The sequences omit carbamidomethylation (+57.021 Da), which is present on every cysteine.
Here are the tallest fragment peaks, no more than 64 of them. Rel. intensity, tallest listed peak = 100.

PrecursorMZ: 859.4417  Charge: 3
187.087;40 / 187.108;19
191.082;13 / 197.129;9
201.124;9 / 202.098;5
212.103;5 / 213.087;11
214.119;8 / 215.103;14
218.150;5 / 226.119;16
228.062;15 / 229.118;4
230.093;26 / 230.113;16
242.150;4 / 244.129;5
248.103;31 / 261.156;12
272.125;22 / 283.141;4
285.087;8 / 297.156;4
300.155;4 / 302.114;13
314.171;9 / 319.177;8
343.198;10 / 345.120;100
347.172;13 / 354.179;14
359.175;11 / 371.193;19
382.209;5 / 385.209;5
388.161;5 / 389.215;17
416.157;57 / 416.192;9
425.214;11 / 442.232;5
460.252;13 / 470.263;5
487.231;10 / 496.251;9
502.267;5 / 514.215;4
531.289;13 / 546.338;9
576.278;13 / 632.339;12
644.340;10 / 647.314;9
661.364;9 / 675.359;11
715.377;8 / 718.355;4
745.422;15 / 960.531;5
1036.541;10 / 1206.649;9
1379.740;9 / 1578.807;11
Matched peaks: y5 = 546.338, y6 = 661.364, y9 = 1036.541, y11 = 1206.649, y15 = 1578.807, b1 = 230.093, b2 = 345.120, b3 = 416.157, y6-NH3 = 644.340, a1 = 202.098, a3 = 388.161, internal ATG-H2O = 212.103, internal ATA-H2O = 226.119, internal ATG = 230.113, internal AIG = 242.150, internal ATA = 244.129, internal GVD = 272.125, internal DAI = 300.155, internal VDV = 314.171, internal ATGL = 343.198, internal GVDV = 371.193, internal IGVD = 385.209
Proposed peptide: (carb)-WDAIGVDVVAEATGLFLDDATARK
Confidence: possible
Neutral mass: 2575.303 Da

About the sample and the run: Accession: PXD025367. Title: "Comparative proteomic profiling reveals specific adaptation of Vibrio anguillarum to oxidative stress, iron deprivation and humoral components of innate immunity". Sample: Vibrio anguillarum. Digestion was done with trypsin. Precursors were fragmented using HCD; instrument: Q Exactive.